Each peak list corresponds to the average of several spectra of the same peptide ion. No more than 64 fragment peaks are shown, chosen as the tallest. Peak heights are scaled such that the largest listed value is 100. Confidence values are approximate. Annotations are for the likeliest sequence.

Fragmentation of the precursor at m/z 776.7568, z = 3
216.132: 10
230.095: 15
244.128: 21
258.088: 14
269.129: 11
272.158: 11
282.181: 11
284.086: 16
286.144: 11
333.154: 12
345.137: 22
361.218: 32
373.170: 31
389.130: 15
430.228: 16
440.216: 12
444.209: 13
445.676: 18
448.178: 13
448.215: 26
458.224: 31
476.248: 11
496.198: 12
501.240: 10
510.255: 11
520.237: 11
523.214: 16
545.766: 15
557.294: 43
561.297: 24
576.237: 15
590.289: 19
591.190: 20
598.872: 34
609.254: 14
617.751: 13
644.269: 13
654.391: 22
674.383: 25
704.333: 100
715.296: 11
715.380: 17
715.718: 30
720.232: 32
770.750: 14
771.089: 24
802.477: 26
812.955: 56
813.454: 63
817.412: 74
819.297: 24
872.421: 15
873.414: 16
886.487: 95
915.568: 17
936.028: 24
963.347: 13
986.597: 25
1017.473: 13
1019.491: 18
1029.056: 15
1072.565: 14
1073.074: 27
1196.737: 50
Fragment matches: 448.215 (y4), 561.297 (y5), 674.383 (y6), 802.477 (y7), 915.568 (y8), 986.597 (y9), 1196.737 (y11), 598.872 (y11(2+)), 812.955 (y15(2+)), 886.487 (y16(2+)), 936.028 (y17(2+)), 1029.056 (y19(2+)), 1072.565 (y20(2+)), 715.380 (y20(3+)), 272.158 (b3), 458.224 (b5), 557.294 (b6), 654.391 (y12-NH3(2+)), 440.216 (b5-H2O), 872.421 (b9-NH3), 430.228 (a5), 770.750 (precursor-H2O(3+)), 771.089 (precursor-NH3(3+)), 282.181 (PIA internal), 286.144 (GEV internal), 333.154 (FGQ internal), 345.137 (ASGE internal), 373.170 (SGEV internal), 448.178 (FGQD internal), 715.718 (y20(3+)+i), 813.454 (y15(2+)+i), 873.414 (b9-NH3+i), 1073.074 (y20(2+)+i)
Matches:
1. LASGEVFGQDQPIALKLLGSER	0.99
Share of listed intensity explained: 58%; Bonds covered: 12 of 21; Taxon: Zea mays

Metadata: organism=Zea mays. The fragments were produced by CID.